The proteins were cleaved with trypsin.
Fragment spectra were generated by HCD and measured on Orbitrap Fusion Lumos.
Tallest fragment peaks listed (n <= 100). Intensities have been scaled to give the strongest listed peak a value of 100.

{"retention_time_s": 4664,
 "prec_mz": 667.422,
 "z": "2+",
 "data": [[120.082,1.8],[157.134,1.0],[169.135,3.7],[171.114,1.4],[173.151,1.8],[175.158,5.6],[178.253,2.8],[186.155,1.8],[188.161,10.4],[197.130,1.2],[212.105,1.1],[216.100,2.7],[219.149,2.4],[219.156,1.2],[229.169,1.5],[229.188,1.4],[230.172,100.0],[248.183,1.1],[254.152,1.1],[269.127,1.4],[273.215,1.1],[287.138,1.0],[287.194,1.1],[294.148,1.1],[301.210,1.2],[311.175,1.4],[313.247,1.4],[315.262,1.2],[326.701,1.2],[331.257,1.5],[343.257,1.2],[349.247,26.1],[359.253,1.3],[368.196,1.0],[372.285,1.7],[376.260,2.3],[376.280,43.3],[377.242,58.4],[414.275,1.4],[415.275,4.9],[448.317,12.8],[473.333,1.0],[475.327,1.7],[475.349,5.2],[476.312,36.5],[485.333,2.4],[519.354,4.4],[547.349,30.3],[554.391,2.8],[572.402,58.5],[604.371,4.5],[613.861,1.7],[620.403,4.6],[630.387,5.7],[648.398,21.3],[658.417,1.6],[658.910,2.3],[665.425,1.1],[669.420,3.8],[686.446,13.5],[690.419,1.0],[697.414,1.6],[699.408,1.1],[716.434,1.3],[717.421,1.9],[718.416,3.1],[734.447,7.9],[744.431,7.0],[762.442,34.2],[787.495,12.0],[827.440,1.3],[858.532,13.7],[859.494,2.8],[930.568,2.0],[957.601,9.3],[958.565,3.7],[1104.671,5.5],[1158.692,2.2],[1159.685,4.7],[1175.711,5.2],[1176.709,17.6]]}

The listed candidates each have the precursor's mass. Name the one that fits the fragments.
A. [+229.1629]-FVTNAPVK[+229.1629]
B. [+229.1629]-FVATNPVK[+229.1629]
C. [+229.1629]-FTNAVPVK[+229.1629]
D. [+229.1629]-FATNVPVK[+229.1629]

The answer is B, [+229.1629]-FVATNPVK[+229.1629].

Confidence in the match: 0.99
Peak identities: immonium F (120.082); internal PV-CO (169.135); internal VA (171.114); internal PV (197.130); internal NP (212.105); internal TN (216.100); cleaved tag (230.172); internal ATN-H2O (269.127); internal ATN (287.138); internal NPV (311.175); a1 (349.247); y1-NH3 (359.253); y1 (376.280); b1 (377.242); a2 (448.317); y2 (475.349); b2 (476.312); a3 (519.354); b3 (547.349); y3-H2O (554.391); y3 (572.402); a4 (620.403); b4-H2O (630.387); b4 (648.398); precursor-H2O^2 (658.417); precursor-NH3^2 (658.910); y4-NH3 (669.420); y4 (686.446); a5 (734.447); b5-H2O (744.431); b5 (762.442); y5 (787.495); y6 (858.532); b6 (859.494); a7 (930.568); y7 (957.601); b7 (958.565)